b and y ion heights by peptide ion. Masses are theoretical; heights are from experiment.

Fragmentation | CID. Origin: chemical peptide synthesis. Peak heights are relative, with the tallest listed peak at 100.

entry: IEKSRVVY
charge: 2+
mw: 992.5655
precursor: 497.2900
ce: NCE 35
MZ: [182.0812,229.6341,243.1339,268.6632,281.1496,307.6847,357.2189,371.2289,376.2267,380.2180,406.7531,440.7480,458.2609,536.3191,614.3621,623.3511,713.4304,751.4461,812.4988,880.4887]
intensity: [46.0,1.0,40.0,26.0,8.0,4.0,13.0,4.0,75.0,1.0,100.0,26.0,5.0,8.0,6.0,59.0,17.0,87.0,41.0,11.0]
ion: ["y1","b4(2+)","b2","y4(2+)","y2","b5(2+)","b6(2+)","b3","y6(2+)","y3","b7(2+)","y7(2+)","b4","y4","b5","y5","b6","y6","b7","y7"]

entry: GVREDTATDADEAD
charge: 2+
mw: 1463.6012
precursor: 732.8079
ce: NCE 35
MZ: [313.1983,442.2408,449.1514,473.2173,508.7358,520.1885,557.2678,566.2493,630.7706,635.2155,654.7629,658.3155,666.2891,807.3003,830.4003,908.3480,945.4272,1016.4644,1131.4912,1152.4175,1260.5338,1308.5186]
intensity: [3.0,2.0,4.0,2.0,3.0,5.0,7.0,3.0,27.0,15.0,3.0,12.0,100.0,4.0,25.0,5.0,8.0,20.0,6.0,2.0,3.0,1.0]
ion: ["b3","b4","y4","b9(2+)","b10(2+)","y5","b5","b11(2+)","b12(2+)","y6","y12(2+)","b6","b13(2+)","y8","b8","y9","b9","b10","b11","y11","b12","y12"]

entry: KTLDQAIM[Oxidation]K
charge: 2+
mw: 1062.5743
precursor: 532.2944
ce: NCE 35
MZ: [230.1499,294.1482,343.2340,407.2323,458.2609,459.2417,468.2469,478.2694,606.3279,657.3566,721.3549,770.4407,834.4390,917.4761,935.4866]
intensity: [15.4,26.9,7.7,11.5,100.0,15.4,3.8,11.5,88.5,11.5,26.9,34.6,46.1,30.8,88.5]
ion: ["b2","y2","b3","y3","b4","b8(2+)","y8(2+)","y4","y5","b6","y6","b7","y7","b8","y8"]

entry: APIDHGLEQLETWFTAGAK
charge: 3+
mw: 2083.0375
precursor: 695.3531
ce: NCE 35
MZ: [218.1499,275.1714,346.2085,390.7056,397.2082,417.2112,441.2294,447.2562,481.2405,505.7507,534.2671,537.7825,562.2928,591.2885,594.3246,602.3038,626.3220,652.8277,704.3726,745.8674,775.8961,780.4039,819.4016,833.4152,844.4255,869.9254,881.4516,901.9390,905.4440,933.9547,958.4811,961.4738,969.4733,1010.4942,1074.5579,1123.5782,1203.6005,1304.6481]
intensity: [1.0,8.0,10.0,6.0,4.0,5.0,12.0,25.0,34.0,2.0,4.0,64.0,6.0,2.0,100.0,54.0,7.0,58.0,11.0,18.0,2.0,61.0,22.0,17.0,2.0,7.0,85.0,5.0,14.0,7.0,6.0,26.0,21.0,46.0,14.0,9.0,11.0,3.0]
ion: ["y2","y3","y4","y7(2+)","b4","b8(2+)","y8(2+)","y5","b9(2+)","y9(2+)","b5","b10(2+)","y10(2+)","b6","y6","b11(2+)","y11(2+)","b12(2+)","b7","b13(2+)","y14(2+)","y7","b14(2+)","b8","y15(2+)","b15(2+)","y8","y16(2+)","b16(2+)","b17(2+)","y17(2+)","b9","b18(2+)","y9","b10","y10","b11","b12"]

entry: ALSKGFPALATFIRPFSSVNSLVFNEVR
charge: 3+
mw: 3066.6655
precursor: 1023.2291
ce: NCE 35
MZ: [604.3453,701.3981,763.4097,772.4352,875.9654,876.4938,885.5193,903.0091,956.5564,963.5258,996.0593,1006.0416,1056.5654,1057.6040,1077.5687,1092.0840,1148.6261,1176.6372,1184.1447,1232.6710,1306.2052,1317.7566,1334.7159,1397.7500,1398.7634,1442.2794,1594.8224]
intensity: [6.0,1.0,1.0,1.0,2.0,3.0,2.0,1.0,5.0,2.0,2.0,4.0,7.0,3.0,1.0,9.0,5.0,4.0,3.0,100.0,16.0,1.0,66.0,3.0,5.0,6.0,2.0]
ion: ["b6","b7","y6","b8","y15(2+)","y7","b9","b17(2+)","b10","y8","b19(2+)","y17(2+)","y18(2+)","b11","y9","y19(2+)","y20(2+)","y10","y21(2+)","y22(2+)","y23(2+)","b13","y24(2+)","b26(2+)","y25(2+)","y26(2+)","y14"]

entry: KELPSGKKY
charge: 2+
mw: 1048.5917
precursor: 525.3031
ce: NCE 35
MZ: [182.0812,258.1448,310.1761,340.1923,370.7187,371.2289,396.7343,434.7662,438.2711,461.2556,495.2926,555.3137,582.3246,612.3351,679.3774,740.4301,792.4614,868.5251,921.5040]
intensity: [9.0,8.0,24.0,6.0,12.0,23.0,10.0,100.0,6.0,9.0,7.0,8.0,6.0,10.0,65.0,51.0,38.0,4.0,30.0]
ion: ["y1","b2","y2","y6(2+)","b7(2+)","b3","y7(2+)","b8(2+)","y3","y8(2+)","y4","b5","y5","b6","y6","b7","y7","b8","y8"]

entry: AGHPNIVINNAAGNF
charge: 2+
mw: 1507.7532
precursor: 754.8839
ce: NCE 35
MZ: [266.1248,280.1292,337.1506,363.1775,408.1878,458.7536,477.2205,479.2249,515.7751,551.2936,586.8122,590.3045,593.2678,615.3229,672.3444,689.3729,690.8546,707.3107,719.3653,802.4570,820.3948,916.4999,919.4632,1030.5428,1032.5472,1101.5800,1172.6171,1229.6385,1243.6429]
intensity: [2.0,3.0,7.0,3.0,9.0,1.0,2.0,7.0,4.0,19.0,22.0,17.0,10.0,13.0,100.0,54.0,28.0,33.0,8.0,45.0,25.0,15.0,11.0,13.0,6.0,31.0,31.0,13.0,3.0]
ion: ["b3","y2","y3","b4","y4","b9(2+)","b5","y5","b10(2+)","b11(2+)","b12(2+)","b6","y6","b13(2+)","b14(2+)","b7","y13(2+)","y7","y14(2+)","b8","y8","b9","y9","b10","y10","b11","b12","b13","y12"]

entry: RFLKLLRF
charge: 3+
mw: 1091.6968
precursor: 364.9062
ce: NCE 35
MZ: [166.0863,273.1815,274.6814,304.1768,322.1874,329.7236,338.7289,386.2656,417.2609,435.2714,464.3162,468.8051,545.3558,548.3555,676.4504]
intensity: [26.2,5.0,46.2,11.2,28.8,65.0,7.5,2.5,75.0,100.0,7.5,2.5,65.0,85.0,2.5]
ion: ["y1","b4(2+)","y4(2+)","b2","y2","b5(2+)","y5(2+)","b6(2+)","b3","y3","b7(2+)","y7(2+)","b4","y4","y5"]